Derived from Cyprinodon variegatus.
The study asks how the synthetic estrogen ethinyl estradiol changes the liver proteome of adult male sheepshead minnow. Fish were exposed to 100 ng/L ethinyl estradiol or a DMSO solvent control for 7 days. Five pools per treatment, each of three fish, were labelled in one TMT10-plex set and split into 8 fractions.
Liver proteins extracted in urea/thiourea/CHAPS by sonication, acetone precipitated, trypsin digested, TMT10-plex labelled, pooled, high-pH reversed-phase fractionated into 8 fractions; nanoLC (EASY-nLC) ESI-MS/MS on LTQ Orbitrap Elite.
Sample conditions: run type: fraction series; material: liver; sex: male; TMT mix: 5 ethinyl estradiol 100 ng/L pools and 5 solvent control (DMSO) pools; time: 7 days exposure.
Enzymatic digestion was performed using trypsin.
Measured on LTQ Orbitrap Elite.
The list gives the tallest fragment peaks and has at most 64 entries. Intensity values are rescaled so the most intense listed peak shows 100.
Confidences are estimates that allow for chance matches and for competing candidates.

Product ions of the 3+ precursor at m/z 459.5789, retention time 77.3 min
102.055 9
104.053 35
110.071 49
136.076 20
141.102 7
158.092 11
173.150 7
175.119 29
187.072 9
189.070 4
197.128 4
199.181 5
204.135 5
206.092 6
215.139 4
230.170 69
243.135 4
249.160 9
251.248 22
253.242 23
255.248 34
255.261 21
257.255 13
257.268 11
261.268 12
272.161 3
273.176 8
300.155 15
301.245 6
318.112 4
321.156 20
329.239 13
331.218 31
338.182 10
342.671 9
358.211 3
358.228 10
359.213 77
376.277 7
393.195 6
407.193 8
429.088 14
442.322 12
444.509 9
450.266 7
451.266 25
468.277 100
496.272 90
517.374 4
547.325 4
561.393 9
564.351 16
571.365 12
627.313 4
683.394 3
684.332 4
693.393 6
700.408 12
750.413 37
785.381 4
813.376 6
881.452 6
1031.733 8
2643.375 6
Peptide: (tmt)-EHMGEILYR (99%)
Mass error: +2.0 ppm | Intensity explained: 68% | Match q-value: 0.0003 | Observed mass: 1375.715 Da | Stretches of unproven order: none
Peak annotations: 175.119 -> y_1, 338.182 -> y_2, 451.266 -> y_3, 564.351 -> y_4, 693.393 -> y_5, 750.413 -> y_6, 881.452 -> y_7, 359.213 -> b_1, 496.272 -> b_2, 627.313 -> b_3, 684.332 -> b_4, 342.671 -> b_4 2+, 813.376 -> b_5, 407.193 -> b_5 2+, 158.092 -> y_1-NH3, 321.156 -> y_2-NH3, 547.325 -> y_4-NH3, 331.218 -> a_1, 468.277 -> a_2, 785.381 -> a_5, 187.072 -> int. GE, 189.070 -> int. MG, 215.139 -> int. EI-CO, 243.135 -> int. EI, 300.155 -> int. GEI, 318.112 -> int. MGE, 102.055 -> imm E, 104.053 -> imm M, 110.071 -> imm H, 136.076 -> imm Y, 230.170 -> whole tag